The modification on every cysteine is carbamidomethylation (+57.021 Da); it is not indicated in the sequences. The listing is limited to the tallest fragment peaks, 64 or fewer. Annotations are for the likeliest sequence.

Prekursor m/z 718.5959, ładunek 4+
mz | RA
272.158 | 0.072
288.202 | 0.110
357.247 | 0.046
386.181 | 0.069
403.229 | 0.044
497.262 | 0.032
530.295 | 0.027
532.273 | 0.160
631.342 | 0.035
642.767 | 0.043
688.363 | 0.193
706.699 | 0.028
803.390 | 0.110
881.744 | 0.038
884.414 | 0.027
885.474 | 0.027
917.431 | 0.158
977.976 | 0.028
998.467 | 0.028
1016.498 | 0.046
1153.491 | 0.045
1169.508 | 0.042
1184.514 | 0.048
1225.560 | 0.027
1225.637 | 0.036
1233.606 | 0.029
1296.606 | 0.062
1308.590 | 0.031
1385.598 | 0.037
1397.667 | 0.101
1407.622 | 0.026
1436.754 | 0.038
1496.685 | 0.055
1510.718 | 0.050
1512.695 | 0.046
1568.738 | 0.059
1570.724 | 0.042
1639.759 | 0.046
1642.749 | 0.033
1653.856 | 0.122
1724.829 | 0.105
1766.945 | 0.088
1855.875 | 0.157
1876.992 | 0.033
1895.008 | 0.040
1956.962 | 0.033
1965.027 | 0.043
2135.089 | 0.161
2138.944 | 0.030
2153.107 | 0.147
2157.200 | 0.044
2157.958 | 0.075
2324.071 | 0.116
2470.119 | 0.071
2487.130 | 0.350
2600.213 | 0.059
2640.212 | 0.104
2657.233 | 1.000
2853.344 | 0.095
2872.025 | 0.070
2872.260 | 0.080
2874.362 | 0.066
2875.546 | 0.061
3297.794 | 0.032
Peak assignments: y2 288.202 | y3 403.229 | y4 532.273 | y5 631.342 | y6 688.363 | y7 803.390 | y8 917.431 | y9 1016.498 | y11 2+ 642.767 | y13 1496.685 | y16 2+ 884.414 | y19 2138.944 | y21 2324.071 | y22 2487.130 | y23 2600.213 | y24 2657.233 | b3 272.158 | b11 1233.606 | b16 1724.829 | b17 1855.875 | b18 2+ 977.976 | y22-NH3 2470.119 | y24-NH3 2640.212 | b5-H2O 530.295
Candidate sequences: {"TLGLYGKDQQEAALVDMVNDGVEDLR with a sodium ion in place of a proton (+21.982 Da); the site is not settled": "strong, 90%"}
Organism: Homo sapiens

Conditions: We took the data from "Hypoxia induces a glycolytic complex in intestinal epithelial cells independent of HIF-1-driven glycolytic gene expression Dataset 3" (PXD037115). The sample was sourced from Homo sapiens. Sample details: strain: Caco-2; material: cells. Peptides were generated by digestion with trypsin. Acquired on Q Exactive. Peaks come from MaxQuant's processed lists, in which most multiply charged fragments are given as 1+.